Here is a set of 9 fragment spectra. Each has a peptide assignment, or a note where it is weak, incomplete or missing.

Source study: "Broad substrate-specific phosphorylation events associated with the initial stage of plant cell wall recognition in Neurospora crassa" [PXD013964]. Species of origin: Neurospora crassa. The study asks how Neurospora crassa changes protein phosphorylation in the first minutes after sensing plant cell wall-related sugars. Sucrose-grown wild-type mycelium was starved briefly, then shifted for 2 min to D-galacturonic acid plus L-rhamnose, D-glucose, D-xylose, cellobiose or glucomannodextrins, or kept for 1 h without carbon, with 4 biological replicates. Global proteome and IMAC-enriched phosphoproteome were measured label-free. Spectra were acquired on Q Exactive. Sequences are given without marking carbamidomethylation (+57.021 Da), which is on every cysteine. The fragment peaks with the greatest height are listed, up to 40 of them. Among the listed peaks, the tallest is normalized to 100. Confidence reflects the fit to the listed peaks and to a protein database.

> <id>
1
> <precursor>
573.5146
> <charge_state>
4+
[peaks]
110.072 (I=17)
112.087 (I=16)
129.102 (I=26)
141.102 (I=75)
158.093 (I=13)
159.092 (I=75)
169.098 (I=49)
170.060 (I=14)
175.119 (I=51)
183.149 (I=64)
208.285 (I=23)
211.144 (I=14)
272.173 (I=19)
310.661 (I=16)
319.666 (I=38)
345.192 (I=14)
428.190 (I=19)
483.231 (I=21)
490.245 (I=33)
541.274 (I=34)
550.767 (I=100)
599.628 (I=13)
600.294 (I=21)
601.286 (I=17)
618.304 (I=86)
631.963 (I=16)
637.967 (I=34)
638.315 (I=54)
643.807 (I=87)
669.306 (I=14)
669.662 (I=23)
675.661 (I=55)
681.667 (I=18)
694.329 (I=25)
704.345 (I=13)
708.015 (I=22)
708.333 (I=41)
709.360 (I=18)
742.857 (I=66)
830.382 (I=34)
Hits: unidentified

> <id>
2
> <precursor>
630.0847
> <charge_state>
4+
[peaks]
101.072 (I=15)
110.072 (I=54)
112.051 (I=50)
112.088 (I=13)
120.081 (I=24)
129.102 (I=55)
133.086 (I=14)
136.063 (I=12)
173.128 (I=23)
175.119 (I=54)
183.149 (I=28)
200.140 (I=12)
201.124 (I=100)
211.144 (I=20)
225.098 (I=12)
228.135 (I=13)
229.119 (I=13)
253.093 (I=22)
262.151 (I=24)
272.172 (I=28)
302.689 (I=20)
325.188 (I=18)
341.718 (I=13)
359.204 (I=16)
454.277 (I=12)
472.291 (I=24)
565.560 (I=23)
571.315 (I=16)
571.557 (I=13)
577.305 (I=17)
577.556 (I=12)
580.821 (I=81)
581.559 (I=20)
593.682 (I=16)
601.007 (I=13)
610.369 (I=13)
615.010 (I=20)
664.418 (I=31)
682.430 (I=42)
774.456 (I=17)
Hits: not identified

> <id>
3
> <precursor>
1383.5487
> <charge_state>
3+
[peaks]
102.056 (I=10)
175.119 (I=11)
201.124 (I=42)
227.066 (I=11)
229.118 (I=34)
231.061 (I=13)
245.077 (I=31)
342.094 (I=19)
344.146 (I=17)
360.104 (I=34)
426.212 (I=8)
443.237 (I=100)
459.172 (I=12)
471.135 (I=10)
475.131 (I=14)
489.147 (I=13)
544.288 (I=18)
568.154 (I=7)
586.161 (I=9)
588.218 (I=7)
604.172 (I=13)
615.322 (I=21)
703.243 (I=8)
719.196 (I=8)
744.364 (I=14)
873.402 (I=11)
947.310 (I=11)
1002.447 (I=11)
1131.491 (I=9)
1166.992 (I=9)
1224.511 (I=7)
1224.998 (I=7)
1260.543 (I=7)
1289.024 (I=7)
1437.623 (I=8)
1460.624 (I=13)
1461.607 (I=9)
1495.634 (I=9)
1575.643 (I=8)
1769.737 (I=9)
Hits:
- VEDDEDEDIDALIEDLES[+79.9663]HDGHDAEEEEEEATPGGGR selected as M+2 (prob. 99%)
Order not fixed by the main ion series: V1-E2, E7-D8, I9-D20, G21-H22, A24-E25, P33-G36
Matched peaks:
- 102.056: imm(E)
- 175.119: y1
- 201.124: a2
- 227.066: int. ED-H2O
- 229.118: b2
- 231.061: int. DD
- 245.077: int. ED
- 342.094: int. EDD-H2O
- 344.146: b3
- 360.104: int. EDD
- 426.212: y5-NH3
- 443.237: y5
- 459.172: b4
- 475.131: int. DDED
- 489.147: int. EDDE
- 544.288: y6
- 588.218: b5
- 615.322: y7
- 703.243: b6
- 744.364: y8
- 873.402: y9
- 947.310: b8
- 1002.447: y10
- 1131.491: y11
- 1166.992: y22-H3PO4(2+)
- 1260.543: y12
- 1289.024: y24-H3PO4(2+)
- 1437.623: y27-H3PO4(2+)
- 1460.624: y14
- 1461.607: y14 iso1
- 1575.643: y15
- 1769.737: y17

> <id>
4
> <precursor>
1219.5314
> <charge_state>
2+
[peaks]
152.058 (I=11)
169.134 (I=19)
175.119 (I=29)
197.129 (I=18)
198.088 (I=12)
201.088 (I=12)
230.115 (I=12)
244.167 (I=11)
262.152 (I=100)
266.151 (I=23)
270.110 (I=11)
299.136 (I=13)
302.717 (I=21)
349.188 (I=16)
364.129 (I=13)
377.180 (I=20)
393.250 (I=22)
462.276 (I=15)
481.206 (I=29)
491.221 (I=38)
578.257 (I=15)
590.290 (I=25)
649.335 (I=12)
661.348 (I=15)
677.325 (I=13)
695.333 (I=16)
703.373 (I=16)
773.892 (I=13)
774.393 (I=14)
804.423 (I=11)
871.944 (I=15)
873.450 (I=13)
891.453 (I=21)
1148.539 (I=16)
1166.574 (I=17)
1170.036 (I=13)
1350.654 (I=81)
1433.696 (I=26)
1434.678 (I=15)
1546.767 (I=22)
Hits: unidentified

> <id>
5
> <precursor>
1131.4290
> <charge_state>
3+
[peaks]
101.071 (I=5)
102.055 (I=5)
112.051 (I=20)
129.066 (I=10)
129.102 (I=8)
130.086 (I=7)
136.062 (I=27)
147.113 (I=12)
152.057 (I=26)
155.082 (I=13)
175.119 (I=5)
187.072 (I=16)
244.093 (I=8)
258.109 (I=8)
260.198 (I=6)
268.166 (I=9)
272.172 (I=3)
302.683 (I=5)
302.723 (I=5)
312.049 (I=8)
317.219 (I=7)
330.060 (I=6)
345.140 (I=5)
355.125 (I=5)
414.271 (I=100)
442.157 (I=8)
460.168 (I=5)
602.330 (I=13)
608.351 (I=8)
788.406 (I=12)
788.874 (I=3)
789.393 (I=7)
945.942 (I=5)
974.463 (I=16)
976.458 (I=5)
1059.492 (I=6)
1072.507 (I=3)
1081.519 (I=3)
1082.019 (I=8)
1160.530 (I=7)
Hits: no reliable match

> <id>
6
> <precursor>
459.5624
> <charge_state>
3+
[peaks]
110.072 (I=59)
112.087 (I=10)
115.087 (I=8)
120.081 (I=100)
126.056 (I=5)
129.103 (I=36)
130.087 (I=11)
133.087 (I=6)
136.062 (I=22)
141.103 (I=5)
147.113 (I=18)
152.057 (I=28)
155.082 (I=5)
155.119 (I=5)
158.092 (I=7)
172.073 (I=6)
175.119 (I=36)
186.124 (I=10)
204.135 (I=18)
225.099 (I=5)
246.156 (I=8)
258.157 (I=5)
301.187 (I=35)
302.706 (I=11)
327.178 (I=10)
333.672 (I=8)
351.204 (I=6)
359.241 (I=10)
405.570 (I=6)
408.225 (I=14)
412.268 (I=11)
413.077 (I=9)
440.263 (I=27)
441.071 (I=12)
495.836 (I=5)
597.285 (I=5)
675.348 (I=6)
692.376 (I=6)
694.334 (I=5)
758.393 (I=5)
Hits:
- RTS[+79.9663]IFGNLGFGK (prob. 90%)
- RT[+79.9663]SIFGNLGFGK (prob. 5%)
The doubt is over which residue is modified.
Order not fixed by the main ion series: R1-T2, S3-F5, G6-L8
Matched peaks (best match):
- 112.087: imm(R-NH3)
- 120.081: imm(F)
- 129.103: y1-H2O
- 130.087: y1-NH3
- 147.113: y1
- 186.124: y2-H2O
- 204.135: y2
- 258.157: b2
- 327.178: b3-H3PO4
- 351.204: y3
- 408.225: y4
- 440.263: b4-H3PO4
- 675.348: y7-NH3
- 692.376: y7
- 758.393: b7-H3PO4

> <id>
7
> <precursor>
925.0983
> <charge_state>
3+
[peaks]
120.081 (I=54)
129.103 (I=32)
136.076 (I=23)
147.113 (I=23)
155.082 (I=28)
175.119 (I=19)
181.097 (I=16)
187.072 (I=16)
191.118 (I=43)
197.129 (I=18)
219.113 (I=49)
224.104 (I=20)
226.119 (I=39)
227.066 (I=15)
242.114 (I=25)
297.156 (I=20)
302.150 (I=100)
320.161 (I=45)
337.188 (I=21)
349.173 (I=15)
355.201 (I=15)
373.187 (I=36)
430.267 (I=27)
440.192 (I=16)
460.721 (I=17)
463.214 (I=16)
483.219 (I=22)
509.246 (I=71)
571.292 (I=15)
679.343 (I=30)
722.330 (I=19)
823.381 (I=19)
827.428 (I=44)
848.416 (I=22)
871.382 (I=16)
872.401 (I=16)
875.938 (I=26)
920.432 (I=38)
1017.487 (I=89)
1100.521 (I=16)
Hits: no reliable match

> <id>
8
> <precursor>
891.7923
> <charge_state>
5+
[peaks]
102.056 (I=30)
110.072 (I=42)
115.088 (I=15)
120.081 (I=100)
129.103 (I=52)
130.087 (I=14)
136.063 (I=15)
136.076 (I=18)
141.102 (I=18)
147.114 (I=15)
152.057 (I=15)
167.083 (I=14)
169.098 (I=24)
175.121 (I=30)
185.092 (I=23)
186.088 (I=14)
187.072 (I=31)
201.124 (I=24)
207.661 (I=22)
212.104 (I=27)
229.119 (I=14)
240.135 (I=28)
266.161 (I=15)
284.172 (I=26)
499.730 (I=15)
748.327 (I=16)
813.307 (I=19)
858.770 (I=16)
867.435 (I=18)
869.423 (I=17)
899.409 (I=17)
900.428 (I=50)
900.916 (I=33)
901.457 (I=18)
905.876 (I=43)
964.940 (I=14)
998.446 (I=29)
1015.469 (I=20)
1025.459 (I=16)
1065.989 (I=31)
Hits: not identified

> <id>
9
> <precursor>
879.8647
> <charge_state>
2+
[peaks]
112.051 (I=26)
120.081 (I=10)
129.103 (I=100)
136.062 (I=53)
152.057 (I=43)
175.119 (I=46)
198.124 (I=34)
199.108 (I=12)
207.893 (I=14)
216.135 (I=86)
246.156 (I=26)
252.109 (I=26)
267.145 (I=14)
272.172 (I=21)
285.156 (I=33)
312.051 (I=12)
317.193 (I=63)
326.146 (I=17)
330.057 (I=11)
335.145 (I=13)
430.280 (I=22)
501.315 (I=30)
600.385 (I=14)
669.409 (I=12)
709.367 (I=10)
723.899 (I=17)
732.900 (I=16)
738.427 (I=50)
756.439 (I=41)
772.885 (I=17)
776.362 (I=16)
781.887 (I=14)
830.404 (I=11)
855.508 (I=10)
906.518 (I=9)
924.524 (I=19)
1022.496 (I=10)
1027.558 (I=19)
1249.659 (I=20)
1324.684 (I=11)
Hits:
- SKS[+79.9663]QQS[+79.9663]VSS[+79.9663]VAIAAR (prob. 90%)
Order not fixed by the main ion series: S1-K2, S3-S9
Matched peaks:
- 175.119: y1
- 198.124: b2-H2O
- 199.108: b2-NH3
- 216.135: b2
- 246.156: y2
- 285.156: b3-H3PO4
- 317.193: y3
- 430.280: y4
- 501.315: y5
- 600.385: y6
- 669.409: y7-H3PO4
- 756.439: y8-H3PO4
- 855.508: y9-H3PO4
- 1022.496: y10-H3PO4